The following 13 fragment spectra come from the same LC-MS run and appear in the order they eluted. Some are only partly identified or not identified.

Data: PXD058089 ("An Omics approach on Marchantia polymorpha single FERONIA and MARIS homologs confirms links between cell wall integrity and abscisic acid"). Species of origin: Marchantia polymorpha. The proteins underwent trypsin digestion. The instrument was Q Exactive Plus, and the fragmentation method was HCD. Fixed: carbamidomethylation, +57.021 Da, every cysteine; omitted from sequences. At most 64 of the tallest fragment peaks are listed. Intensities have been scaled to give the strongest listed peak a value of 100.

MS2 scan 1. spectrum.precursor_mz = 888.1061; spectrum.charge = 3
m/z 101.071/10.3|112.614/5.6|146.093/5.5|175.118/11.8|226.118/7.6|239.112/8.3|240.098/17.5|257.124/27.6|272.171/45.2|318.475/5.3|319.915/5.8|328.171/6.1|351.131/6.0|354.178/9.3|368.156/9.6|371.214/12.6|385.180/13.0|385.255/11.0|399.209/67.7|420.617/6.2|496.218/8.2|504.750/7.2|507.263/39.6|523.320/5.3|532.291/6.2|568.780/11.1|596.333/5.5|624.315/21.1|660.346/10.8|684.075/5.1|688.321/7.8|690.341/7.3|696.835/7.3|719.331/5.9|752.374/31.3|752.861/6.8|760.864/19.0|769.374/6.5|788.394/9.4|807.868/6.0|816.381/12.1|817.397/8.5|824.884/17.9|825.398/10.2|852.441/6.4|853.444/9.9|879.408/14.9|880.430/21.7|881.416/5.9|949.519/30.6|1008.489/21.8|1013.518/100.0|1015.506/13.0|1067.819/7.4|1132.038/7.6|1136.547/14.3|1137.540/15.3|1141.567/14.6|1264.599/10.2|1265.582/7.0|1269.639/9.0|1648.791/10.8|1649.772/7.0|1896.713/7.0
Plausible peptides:
* RGGGAPQQQQQQQQQPQQQM[+15.9949]LPR selected as M+1 - 99%
Modifications: oxidation on M20; Formula: C107H177N41O37S; Monoisotopic mass: 2660.2950 Da; Cleavages seen: 17 of 22; Observed mass: 2661.296 Da (M+1 peak); Residues whose order the peaks leave open: R1-G4, P6-Q7, P16-Q17
Fragment ions: 1013.518 -> y8, 399.209 -> b5, 272.171 -> y2, 507.263 -> y8^2, 752.374 -> b8, 949.519 -> y8-64, 257.124 -> internal QQ, 1008.489 -> b10, 880.430 -> b9, 624.315 -> b7, 760.864 -> b14^2, 824.884 -> b15^2, 1137.540 -> b11 M+1, 1141.567 -> y9, 1136.547 -> b11, 385.180 -> internal QQQ, 371.214 -> a5, 816.381 -> b15-17^2, 175.118 -> y1, 568.780 -> b11^2, 385.255 -> y3, 660.346 -> y5, 1648.791 -> b15, 101.071 -> Q immonium, 1264.599 -> b12, 853.444 -> a9 M+1, 788.394 -> y6, 354.178 -> internal PQQ, 1269.639 -> y10, 688.321 -> b13-17^2, 226.118 -> internal PQ, 1132.038 -> y18^2, 696.835 -> b13^2, 504.750 -> b10^2, 852.441 -> a9, 532.291 -> y4, 328.171 -> b4

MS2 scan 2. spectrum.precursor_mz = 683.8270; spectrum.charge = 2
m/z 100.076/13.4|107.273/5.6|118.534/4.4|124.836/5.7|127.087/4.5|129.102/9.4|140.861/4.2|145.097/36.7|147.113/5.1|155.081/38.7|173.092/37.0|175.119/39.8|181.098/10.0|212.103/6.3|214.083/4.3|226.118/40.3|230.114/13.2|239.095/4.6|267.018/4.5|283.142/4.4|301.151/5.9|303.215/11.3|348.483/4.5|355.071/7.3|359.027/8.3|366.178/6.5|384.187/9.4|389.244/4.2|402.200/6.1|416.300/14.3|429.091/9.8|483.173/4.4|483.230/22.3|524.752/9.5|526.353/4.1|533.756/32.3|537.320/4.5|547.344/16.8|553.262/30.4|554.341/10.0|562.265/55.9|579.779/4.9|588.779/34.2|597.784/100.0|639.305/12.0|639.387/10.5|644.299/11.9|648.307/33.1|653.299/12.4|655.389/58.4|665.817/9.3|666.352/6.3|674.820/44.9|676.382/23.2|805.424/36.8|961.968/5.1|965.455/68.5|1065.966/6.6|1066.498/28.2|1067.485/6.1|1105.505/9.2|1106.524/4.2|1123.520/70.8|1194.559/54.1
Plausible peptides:
* ATAGTCEEMLKR - 99%
Modifications: only the fixed ones; Formula: C54H95N17O20S2; Monoisotopic mass: 1365.6381 Da; Cleavages seen: 11 of 11; Observed mass: 1365.639 Da; Termini: one end was not made by the enzyme; Residues whose order the peaks leave open: none
Fragment ions: 597.784 -> y10^2, 1123.520 -> y9, 965.455 -> y7, 562.265 -> y9^2, 1194.559 -> y10, 674.820 -> p-18^2, 226.118 -> b3-18, 175.119 -> y1, 155.081 -> b2-18, 173.092 -> b2, 805.424 -> y6, 145.097 -> a2, 588.779 -> y10-18^2, 648.307 -> y11^2, 533.756 -> y8^2, 553.262 -> y9-18^2, 1066.498 -> y8, 676.382 -> y5, 483.230 -> y7^2, 547.344 -> y4, 416.300 -> y3, 230.114 -> internal TAG, 639.305 -> y11-18^2, 303.215 -> y2, 524.752 -> y8-18^2, 384.187 -> b5-18, 1105.505 -> y9-18, 212.103 -> internal TAG-18, 402.200 -> b5, 301.151 -> b4, 283.142 -> b4-18

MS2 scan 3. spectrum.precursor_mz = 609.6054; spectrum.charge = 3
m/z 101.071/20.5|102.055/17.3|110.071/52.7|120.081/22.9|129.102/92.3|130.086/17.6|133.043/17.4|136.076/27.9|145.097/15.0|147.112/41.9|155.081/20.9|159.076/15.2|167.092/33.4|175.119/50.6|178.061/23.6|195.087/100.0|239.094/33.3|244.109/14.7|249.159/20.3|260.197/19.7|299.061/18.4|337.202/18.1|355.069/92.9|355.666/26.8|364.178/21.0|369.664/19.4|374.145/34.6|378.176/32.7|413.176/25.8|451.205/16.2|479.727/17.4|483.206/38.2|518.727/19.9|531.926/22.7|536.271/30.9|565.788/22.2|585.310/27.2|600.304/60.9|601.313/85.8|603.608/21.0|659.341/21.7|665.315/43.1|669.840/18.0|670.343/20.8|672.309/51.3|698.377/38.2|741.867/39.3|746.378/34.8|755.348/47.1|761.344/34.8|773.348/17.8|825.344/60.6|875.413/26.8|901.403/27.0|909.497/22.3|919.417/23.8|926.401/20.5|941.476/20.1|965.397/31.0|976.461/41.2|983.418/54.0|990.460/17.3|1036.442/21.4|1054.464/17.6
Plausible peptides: unknown
Observed mass: 1825.794 Da

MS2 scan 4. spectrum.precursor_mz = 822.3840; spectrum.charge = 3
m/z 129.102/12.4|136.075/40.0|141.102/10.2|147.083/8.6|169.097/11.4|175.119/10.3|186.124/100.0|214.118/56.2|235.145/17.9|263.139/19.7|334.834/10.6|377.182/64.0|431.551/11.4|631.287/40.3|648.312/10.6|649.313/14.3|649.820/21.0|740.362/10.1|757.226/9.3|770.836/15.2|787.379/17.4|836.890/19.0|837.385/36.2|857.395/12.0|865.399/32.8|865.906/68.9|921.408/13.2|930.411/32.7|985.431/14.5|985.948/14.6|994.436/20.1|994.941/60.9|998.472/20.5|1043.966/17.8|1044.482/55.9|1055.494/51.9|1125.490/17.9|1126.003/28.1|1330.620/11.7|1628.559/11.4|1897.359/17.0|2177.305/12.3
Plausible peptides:
* NVYVEEGPYDNKGPGGGVGGGGGGGGR selected as M+2 - 80%
* NVYVEEGPYDN[+0.9840]KGPGGGVGGGGGGGGR selected as M+1 - 10%
The extra dalton could be deamidation or an isotope peak.
Observed mass: 2464.130 Da (M+2 peak)
Fragment ions (top candidate): 186.124 -> a2, 865.906 -> y21^2 M+1, 377.182 -> b3, 994.941 -> y23^2 M+1, 214.118 -> b2, 1055.494 -> y15, 631.287 -> y9, 136.075 -> Y immonium, 837.385 -> y20^2 M+1, 865.399 -> y21^2, 649.820 -> y17^2 M+1, 998.472 -> y14, 994.436 -> y23^2, 263.139 -> internal VY, 836.890 -> y20^2, 235.145 -> internal VY-28, 1125.490 -> y25^2, 1043.966 -> y24^2, 787.379 -> y11, 985.431 -> y23-18^2, 649.313 -> y17^2, 921.408 -> y22-17^2, 175.119 -> y1

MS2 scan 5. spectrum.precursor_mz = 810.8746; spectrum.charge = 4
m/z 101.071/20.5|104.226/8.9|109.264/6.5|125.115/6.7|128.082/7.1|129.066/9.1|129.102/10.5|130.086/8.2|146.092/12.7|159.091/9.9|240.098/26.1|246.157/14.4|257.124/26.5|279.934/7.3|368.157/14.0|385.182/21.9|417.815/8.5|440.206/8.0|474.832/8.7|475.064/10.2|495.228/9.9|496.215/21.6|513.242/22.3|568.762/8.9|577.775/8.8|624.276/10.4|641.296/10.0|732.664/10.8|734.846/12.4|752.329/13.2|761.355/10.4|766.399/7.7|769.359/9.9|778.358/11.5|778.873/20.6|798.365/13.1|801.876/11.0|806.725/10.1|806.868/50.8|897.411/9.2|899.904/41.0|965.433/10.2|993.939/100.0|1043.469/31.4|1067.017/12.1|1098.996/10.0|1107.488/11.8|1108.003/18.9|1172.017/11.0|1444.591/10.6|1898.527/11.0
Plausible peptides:
* QQQQQQQQQVGMWGSLEEDQEHRGEAR selected as M+2 - 95%
Modifications: none; Formula: C131H204N46O49S; Monoisotopic mass: 3237.4606 Da; Cleavages seen: 15 of 26; Observed mass: 3239.469 Da (M+2 peak); Residues whose order the peaks leave open: L16-E25, A26-R27
Fragment ions: 993.939 -> y17^2, 806.868 -> y14^2, 899.904 -> y15^2, 1043.469 -> y18^2, 257.124 -> b2, 240.098 -> b2-17, 513.242 -> b4, 385.182 -> b3, 496.215 -> b4-17, 101.071 -> a1, 246.157 -> y2, 368.157 -> b3-17, 752.329 -> b6-17, 798.365 -> y14-17^2, 734.846 -> y12^2, 1107.488 -> y19^2, 778.358 -> y13^2, 624.276 -> b5-17, 965.433 -> y16^2, 641.296 -> b5, 1098.996 -> y19-17^2, 159.091 -> W immonium, 769.359 -> b6, 495.228 -> b4-18, 897.411 -> b7

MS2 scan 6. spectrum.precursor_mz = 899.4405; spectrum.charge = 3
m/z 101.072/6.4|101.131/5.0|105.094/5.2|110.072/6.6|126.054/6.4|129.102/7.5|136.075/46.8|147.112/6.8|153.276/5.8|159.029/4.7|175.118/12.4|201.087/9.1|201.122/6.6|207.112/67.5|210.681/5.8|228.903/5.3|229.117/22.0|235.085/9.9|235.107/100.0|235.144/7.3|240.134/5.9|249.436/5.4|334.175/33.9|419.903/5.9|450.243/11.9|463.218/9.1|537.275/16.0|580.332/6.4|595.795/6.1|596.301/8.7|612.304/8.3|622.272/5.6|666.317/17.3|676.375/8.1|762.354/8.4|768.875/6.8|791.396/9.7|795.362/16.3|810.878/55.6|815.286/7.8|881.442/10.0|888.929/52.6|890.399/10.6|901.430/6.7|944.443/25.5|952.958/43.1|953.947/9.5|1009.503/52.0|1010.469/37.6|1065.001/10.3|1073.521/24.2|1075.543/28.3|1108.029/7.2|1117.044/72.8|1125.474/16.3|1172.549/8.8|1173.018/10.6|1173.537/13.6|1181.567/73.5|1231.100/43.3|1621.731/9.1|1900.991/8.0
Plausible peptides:
* AYVESQLQRPPTSLDSQEESGAFR selected as M+1 - 99%
Modifications: none; Formula: C115H179N33O42; Monoisotopic mass: 2694.2885 Da; Cleavages seen: 16 of 23; Observed mass: 2695.300 Da (M+1 peak); Residues whose order the peaks leave open: A1-Y2, P11-L14, S16-Q17, G21-F23
Fragment ions: 235.107 -> b2, 1181.567 -> y21^2, 1117.044 -> y20^2, 207.112 -> a2, 810.878 -> y15^2, 888.929 -> y16^2, 1009.503 -> y18^2, 136.075 -> Y immonium, 1231.100 -> y22^2, 952.958 -> y17^2, 1010.469 -> y9, 334.175 -> b3, 1075.543 -> b9, 944.443 -> y17-17^2, 1073.521 -> y19^2, 229.117 -> internal VE, 666.317 -> y6, 795.362 -> y7, 1125.474 -> y10, 537.275 -> y5, 175.118 -> y1, 450.243 -> y4, 1065.001 -> y19-17^2, 791.396 -> b7, 463.218 -> b4, 1172.549 -> y21-18^2, 762.354 -> y14^2, 1108.029 -> y20-18^2, 901.430 -> b8-18, 201.122 -> internal SL, 101.072 -> Q immonium

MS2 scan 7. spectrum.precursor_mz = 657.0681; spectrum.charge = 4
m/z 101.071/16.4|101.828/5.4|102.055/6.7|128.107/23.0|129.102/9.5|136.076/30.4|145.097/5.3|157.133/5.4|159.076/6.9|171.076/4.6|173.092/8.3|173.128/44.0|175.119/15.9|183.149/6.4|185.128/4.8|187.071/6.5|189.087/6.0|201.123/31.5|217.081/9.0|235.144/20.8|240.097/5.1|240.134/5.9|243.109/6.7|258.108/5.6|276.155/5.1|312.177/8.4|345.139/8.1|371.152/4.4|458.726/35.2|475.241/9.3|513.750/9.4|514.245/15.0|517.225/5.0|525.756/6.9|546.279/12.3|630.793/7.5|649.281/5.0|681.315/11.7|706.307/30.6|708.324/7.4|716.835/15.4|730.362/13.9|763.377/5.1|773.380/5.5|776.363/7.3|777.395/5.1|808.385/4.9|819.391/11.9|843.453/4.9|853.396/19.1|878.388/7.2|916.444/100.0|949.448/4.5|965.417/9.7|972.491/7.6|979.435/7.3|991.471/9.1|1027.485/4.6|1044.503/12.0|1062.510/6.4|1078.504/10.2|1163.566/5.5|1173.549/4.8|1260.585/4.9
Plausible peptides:
* VTGEGDDKYLIATSEQPLCAYHR selected as M+2 - 99%
Modifications: only the fixed ones; Formula: C113H175N31O39S; Monoisotopic mass: 2622.2384 Da; Cleavages seen: 15 of 22; Observed mass: 2624.243 Da (M+2 peak); Residues whose order the peaks leave open: V1-T2, G3-Y9
Fragment ions: 916.444 -> y7, 173.128 -> a2, 458.726 -> y7^2, 201.123 -> b2, 706.307 -> y5, 136.076 -> Y immonium, 101.071 -> Q immonium, 175.119 -> y1, 716.835 -> y12^2, 514.245 -> y8-17^2, 546.279 -> y4, 1044.503 -> y8, 819.391 -> y6, 681.315 -> y11^2, 1078.504 -> b10, 965.417 -> b9, 475.241 -> y3, 217.081 -> internal SE, 312.177 -> y2, 173.092 -> internal AT, 345.139 -> internal SEQ, 630.793 -> y10^2, 708.324 -> y12-17^2, 159.076 -> internal TG, 102.055 -> E immonium, 187.071 -> internal GE, 189.087 -> internal TS, 240.134 -> b3-18, 258.108 -> internal EQ, 773.380 -> y13^2, 157.133 -> internal IA-28, 145.097 -> internal AT-28, 240.097 -> internal EQ-18, 808.385 -> y21^3, 1260.585 -> y10, 185.128 -> internal IA, 1173.549 -> y9, 171.076 -> internal TS-18, 1027.485 -> y8-17

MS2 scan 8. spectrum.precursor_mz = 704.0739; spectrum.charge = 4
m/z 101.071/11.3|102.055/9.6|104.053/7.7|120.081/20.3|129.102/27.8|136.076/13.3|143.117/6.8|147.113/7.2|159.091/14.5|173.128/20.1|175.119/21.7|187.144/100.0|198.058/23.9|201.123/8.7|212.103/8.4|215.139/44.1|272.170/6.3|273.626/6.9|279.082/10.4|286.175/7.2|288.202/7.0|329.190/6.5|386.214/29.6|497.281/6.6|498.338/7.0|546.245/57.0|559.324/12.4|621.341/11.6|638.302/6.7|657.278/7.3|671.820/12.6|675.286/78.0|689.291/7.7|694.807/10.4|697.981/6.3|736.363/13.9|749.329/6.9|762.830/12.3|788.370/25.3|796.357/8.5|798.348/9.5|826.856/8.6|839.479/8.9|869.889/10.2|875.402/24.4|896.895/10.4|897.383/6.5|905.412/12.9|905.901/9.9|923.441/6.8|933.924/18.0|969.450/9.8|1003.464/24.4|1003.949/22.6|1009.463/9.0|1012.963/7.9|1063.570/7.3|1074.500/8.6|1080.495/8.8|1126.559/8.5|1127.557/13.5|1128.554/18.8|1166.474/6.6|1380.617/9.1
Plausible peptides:
* TLATVN[+0.9840]HDDFHQPNFAGASIECGGPR selected as M+1 - 65%
* TLATVNHDDFHQ[+0.9840]PNFAGASIECGGPR selected as M+1 - 15%
* TLATVNHDDFHQPN[+0.9840]FAGASIECGGPR selected as M+1 - 5%
Observed mass: 2812.266 Da (M+1 peak)
Fragment ions (top candidate): 187.144 -> a2, 675.286 -> y6, 546.245 -> y5, 215.139 -> b2, 386.214 -> y4, 788.370 -> y7, 1003.464 -> y10, 875.402 -> y8, 1003.949 -> b19-18^2, 175.119 -> y1, 120.081 -> F immonium, 173.128 -> internal TV-28, 933.924 -> b17^2, 905.412 -> b16^2, 101.071 -> Q immonium, 896.895 -> b16-17^2, 869.889 -> b15^2, 969.450 -> b18^2, 102.055 -> E immonium, 1380.617 -> b12, 201.123 -> internal TV, 1074.500 -> y11, 796.357 -> b14^2, 212.103 -> internal PN, 1012.963 -> b19^2, 657.278 -> y6-18, 286.175 -> b3, 273.626 -> y5^2, 329.190 -> y3, 272.170 -> y2

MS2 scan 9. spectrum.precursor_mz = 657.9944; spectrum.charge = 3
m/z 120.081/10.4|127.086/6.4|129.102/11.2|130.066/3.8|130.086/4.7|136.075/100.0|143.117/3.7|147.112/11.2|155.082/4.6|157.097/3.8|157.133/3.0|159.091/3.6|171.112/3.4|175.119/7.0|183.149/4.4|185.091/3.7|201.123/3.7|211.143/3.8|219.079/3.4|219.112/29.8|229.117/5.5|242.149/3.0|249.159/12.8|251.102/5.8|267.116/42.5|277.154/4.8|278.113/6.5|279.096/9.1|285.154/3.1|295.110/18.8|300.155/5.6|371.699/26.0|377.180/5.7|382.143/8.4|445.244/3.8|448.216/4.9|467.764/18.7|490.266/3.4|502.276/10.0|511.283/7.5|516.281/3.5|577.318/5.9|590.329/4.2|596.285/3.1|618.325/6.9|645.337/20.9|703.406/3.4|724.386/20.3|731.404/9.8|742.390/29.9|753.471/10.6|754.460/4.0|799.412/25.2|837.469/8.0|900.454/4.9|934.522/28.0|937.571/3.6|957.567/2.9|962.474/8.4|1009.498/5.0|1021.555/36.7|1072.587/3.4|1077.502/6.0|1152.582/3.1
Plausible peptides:
* IYGGVAGLYDYGPPGCAIK selected as M+1 - 99%
Modifications: only the fixed ones; Formula: C91H135N21O26S; Monoisotopic mass: 1969.9608 Da; Cleavages seen: 10 of 18; Observed mass: 1970.961 Da (M+1 peak); Residues whose order the peaks leave open: I1-Y2, G3-V5, A6-G7, P14-I18
Fragment ions: 136.075 -> Y immonium, 742.390 -> y7, 371.699 -> y7^2, 799.412 -> y8, 645.337 -> y6, 249.159 -> a2, 129.102 -> y1-18, 147.112 -> y1, 731.404 -> b8, 962.474 -> y9, 618.325 -> b7, 278.113 -> internal YGG, 1077.502 -> y10, 377.180 -> internal YGGV, 1009.498 -> b10, 277.154 -> b2, 130.086 -> y1-17, 590.329 -> a7, 490.266 -> b5, 596.285 -> internal PPGCAI, 285.154 -> internal GGVA, 242.149 -> internal AGL

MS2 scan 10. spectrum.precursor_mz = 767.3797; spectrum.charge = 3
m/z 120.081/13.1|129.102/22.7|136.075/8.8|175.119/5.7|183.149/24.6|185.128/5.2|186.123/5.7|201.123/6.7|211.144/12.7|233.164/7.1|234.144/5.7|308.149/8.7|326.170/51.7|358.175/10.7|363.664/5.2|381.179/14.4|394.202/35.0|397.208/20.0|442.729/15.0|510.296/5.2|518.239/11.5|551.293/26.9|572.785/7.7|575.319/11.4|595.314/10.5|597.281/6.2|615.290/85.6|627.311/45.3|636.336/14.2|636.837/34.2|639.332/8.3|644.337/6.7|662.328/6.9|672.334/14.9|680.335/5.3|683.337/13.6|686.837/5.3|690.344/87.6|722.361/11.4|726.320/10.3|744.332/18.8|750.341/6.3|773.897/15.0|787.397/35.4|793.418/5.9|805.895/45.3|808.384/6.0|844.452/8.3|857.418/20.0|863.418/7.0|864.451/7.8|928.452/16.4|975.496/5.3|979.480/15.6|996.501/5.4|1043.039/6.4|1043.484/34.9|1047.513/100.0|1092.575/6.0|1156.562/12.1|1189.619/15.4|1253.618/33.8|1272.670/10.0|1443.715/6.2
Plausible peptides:
* KFDLADPPYPLDALEPHM[+15.9949]SK - 98%
Modifications: oxidation on M18; Formula: C105H158N24O32S; Monoisotopic mass: 2299.1195 Da; Cleavages seen: 14 of 19; Observed mass: 2299.117 Da; Termini: one end was not made by the enzyme; Residues whose order the peaks leave open: K1-A5, S19-K20
Fragment ions: 1047.513 -> b9, 690.344 -> b6, 615.290 -> y5, 326.170 -> internal PLD, 627.311 -> y11^2, 805.895 -> y14^2, 787.397 -> b7, 394.202 -> b7^2, 1043.484 -> y9, 1253.618 -> y11, 551.293 -> y5-64, 183.149 -> internal PL-28, 129.102 -> y1-18, 397.208 -> internal LADP, 857.418 -> y7, 744.332 -> y6, 928.452 -> y8, 979.480 -> y9-64, 1189.619 -> y11-64, 773.897 -> y14-64^2, 442.729 -> b8^2, 672.334 -> b6-18, 381.179 -> y3, 683.337 -> internal PPYPLD, 120.081 -> F immonium, 211.144 -> internal PL, 1156.562 -> y10, 518.239 -> y4, 575.319 -> b5, 722.361 -> b13^2, 358.175 -> internal PPY, 595.314 -> y11-64^2, 726.320 -> y6-18, 136.075 -> Y immonium, 308.149 -> y5^2, 639.332 -> internal PLDALE, 864.451 -> y8-64, 572.785 -> b10^2, 863.418 -> y15^2, 597.281 -> y5-18, 1443.715 -> b13, 793.418 -> y7-64, 234.144 -> y2, 680.335 -> y6-64, 686.837 -> b12^2, 363.664 -> y6-18^2, 185.128 -> internal LA

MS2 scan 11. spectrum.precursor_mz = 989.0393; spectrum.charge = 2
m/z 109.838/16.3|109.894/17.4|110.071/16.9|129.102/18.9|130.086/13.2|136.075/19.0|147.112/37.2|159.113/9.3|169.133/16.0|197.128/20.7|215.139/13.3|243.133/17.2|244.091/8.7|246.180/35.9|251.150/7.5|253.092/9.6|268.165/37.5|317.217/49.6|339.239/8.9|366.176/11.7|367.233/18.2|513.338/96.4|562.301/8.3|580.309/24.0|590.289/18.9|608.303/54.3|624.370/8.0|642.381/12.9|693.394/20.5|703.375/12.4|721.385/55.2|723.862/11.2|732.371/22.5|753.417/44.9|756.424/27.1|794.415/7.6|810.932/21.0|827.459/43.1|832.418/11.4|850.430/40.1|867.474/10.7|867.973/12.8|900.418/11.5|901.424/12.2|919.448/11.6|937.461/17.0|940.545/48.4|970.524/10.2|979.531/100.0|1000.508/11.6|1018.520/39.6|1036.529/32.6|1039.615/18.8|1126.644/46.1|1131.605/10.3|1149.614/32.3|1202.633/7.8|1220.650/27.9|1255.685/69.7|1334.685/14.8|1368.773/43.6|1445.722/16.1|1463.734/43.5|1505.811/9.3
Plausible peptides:
* ELLDHLESVLANEPVAVK selected as M+1 - 99%
Modifications: none; Formula: C88H146N22O29; Monoisotopic mass: 1975.0626 Da; Cleavages seen: 15 of 17; Observed mass: 1976.064 Da (M+1 peak); Residues whose order the peaks leave open: E1-L2, P14-V15
Fragment ions: 979.531 -> p-18^2, 513.338 -> y5, 1255.685 -> y12, 721.385 -> b6, 608.303 -> b5, 317.217 -> y3, 940.545 -> y9, 1126.644 -> y11, 753.417 -> y14^2, 1368.773 -> y13, 1463.734 -> b13, 827.459 -> y8, 850.430 -> b7, 1018.520 -> b9-18, 268.165 -> internal PVA, 147.112 -> y1, 246.180 -> y2, 1036.529 -> b9, 1149.614 -> b10, 1220.650 -> b11, 756.424 -> y7, 580.309 -> a5, 732.371 -> b13^2, 810.932 -> y15^2, 197.128 -> internal PV, 693.394 -> a6, 590.289 -> b5-18, 129.102 -> y1-18, 1039.615 -> y10, 367.233 -> internal PVAV, 243.133 -> b2, 937.461 -> b8, 110.071 -> H immonium, 1445.722 -> b13-18, 169.133 -> internal PV-28, 1334.685 -> b12, 215.139 -> a2, 130.086 -> y1-17, 642.381 -> y6, 867.973 -> y16^2 M+1, 703.375 -> b6-18, 366.176 -> internal LDH, 919.448 -> b8-18, 832.418 -> b7-18, 723.862 -> b13-17^2, 867.474 -> y16^2, 1131.605 -> b10-18, 253.092 -> internal DH, 244.091 -> internal NE, 624.370 -> y6-18, 1202.633 -> b11-18, 251.150 -> internal HL

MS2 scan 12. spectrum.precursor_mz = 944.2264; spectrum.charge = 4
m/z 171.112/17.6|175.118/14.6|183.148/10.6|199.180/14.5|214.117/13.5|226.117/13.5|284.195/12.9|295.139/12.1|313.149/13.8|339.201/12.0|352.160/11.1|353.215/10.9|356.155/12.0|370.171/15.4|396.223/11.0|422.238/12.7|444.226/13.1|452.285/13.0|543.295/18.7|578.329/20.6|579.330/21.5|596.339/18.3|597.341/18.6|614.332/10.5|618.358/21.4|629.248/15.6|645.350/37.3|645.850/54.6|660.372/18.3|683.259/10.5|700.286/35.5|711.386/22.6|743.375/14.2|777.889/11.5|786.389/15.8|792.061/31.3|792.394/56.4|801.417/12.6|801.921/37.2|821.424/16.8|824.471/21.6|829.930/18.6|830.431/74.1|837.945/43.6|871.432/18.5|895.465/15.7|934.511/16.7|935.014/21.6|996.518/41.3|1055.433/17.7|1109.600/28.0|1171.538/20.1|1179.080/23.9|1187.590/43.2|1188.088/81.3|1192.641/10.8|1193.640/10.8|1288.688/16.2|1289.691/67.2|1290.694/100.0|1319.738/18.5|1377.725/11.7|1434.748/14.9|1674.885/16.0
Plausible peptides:
* AVICVAEGAGQDLLPTNNGTDPSGNPILGDIGTHLQR selected as M+3 - 80%
* AVICVAEGAGQDLLPTNN[+0.9840]GTDPSGNPILGDIGTHLQR selected as M+2 - 10%
The extra dalton could be deamidation or an isotope peak.
Observed mass: 3772.876 Da (M+3 peak)
Fragment ions (top candidate): 1188.088 -> y23^2 M+1, 792.394 -> y23^3 M+1, 837.945 -> y16^2, 1187.590 -> y23^2, 996.518 -> y9, 792.061 -> y23^3, 1109.600 -> y10, 1179.080 -> y23-17^2, 711.386 -> y6, 824.471 -> y7, 1171.538 -> b12, 543.295 -> b5, 1319.738 -> y12, 871.432 -> b9, 660.372 -> y12^2, 171.112 -> b2, 1674.885 -> y16, 895.465 -> y17^2, 175.118 -> y1, 743.375 -> b7, 313.149 -> internal PTN, 444.226 -> b4, 284.195 -> b3, 295.139 -> internal PTN-18, 356.155 -> internal PSGN, 614.332 -> b6

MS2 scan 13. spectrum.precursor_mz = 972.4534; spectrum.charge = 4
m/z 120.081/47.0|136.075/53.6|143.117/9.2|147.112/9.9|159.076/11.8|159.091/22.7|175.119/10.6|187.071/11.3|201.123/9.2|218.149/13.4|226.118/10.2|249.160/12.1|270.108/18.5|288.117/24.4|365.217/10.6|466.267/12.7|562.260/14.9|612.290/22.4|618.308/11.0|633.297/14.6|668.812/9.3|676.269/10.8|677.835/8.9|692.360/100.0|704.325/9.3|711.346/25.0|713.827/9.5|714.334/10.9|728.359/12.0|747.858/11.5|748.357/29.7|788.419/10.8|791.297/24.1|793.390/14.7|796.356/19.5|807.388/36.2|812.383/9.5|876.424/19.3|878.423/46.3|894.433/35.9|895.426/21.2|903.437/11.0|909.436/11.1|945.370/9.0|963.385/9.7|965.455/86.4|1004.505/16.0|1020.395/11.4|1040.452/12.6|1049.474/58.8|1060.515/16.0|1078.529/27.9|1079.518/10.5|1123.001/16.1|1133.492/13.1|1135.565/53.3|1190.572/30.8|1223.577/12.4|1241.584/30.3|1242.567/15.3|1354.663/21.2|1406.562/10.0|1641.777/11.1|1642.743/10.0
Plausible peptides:
* YLGPFSGATPSYLTGEFPGDYGWDTAGLSADPETFAK selected as M+1 - 90%
Modifications: none; Formula: C180H249N39O58; Monoisotopic mass: 3884.7734 Da; Cleavages seen: 15 of 36; Observed mass: 3885.784 Da (M+1 peak); Residues whose order the peaks leave open: Y1-A8, P10-Y12, T14-E16, P18-A26, G27-L28, P32-E33
Fragment ions: 692.360 -> y6, 965.455 -> y9, 1049.474 -> y20^2, 136.075 -> Y immonium, 1135.565 -> y11, 120.081 -> F immonium, 878.423 -> y8, 807.388 -> y7, 894.433 -> b9, 1241.584 -> b12, 288.117 -> internal TGE, 159.091 -> W immonium, 1354.663 -> b13, 876.424 -> b9-18, 270.108 -> internal PGD, 1123.001 -> y21^2, 1060.515 -> b11-18, 793.390 -> b8, 218.149 -> y2, 466.267 -> y4, 1223.577 -> b12-18, 249.160 -> a2, 159.076 -> internal TG, 187.071 -> internal GE, 1641.777 -> b16, 676.269 -> internal PGDYGW, 365.217 -> y3, 147.112 -> y1, 201.123 -> y2-17